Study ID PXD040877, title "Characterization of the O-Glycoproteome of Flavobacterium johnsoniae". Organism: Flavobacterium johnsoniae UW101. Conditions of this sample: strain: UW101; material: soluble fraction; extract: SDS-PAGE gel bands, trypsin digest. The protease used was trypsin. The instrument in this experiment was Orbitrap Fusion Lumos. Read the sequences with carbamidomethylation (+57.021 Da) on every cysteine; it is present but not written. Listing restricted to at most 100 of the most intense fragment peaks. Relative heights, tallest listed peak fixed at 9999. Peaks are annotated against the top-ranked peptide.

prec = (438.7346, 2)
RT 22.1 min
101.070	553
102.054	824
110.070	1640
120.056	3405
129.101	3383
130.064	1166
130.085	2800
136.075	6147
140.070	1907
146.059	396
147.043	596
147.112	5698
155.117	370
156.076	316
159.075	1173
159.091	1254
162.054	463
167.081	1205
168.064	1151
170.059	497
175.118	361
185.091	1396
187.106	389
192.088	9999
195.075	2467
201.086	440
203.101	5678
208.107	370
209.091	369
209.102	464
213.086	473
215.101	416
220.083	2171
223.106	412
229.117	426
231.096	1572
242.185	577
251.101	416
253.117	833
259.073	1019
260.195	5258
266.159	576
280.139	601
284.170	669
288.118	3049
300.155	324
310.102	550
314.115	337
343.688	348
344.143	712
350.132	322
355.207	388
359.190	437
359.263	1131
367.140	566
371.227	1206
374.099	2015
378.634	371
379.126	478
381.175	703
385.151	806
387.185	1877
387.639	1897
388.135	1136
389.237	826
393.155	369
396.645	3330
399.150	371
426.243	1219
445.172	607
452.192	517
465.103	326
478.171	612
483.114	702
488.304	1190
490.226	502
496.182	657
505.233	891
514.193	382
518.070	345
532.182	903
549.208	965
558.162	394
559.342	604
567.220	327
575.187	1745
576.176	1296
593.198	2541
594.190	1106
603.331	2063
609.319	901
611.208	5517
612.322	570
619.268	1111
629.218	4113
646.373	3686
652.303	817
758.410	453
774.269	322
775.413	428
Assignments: 102.054 imm. E; 129.101 y1-H2O; 130.085 y1-NH3; 147.112 y1; 203.101 a2; 213.086 b2-H2O; 231.096 b2; 242.185 y2-H2O; 260.195 y2; 288.118 internal-ESA; 300.155 internal-AEV; 359.263 y3; 387.185 internal-SAEV; 488.304 y4; 559.342 y5; 646.373 y6; 775.413 y7
Proposed peptide: TESAEVLK
Reliability: almost certain, 99%
Chemical formula: C37H65N9O15
Calculated monoisotopic mass: 875.4600 Da
Error: -6.1 ppm
Explained intensity: 29%
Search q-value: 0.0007
From protein: Histidine ammonia-lyase (Fjoh_2576, A5FGR0)
Position in protein: 191-198
Measured neutral mass: 875.455 Da
Order taken from the database: none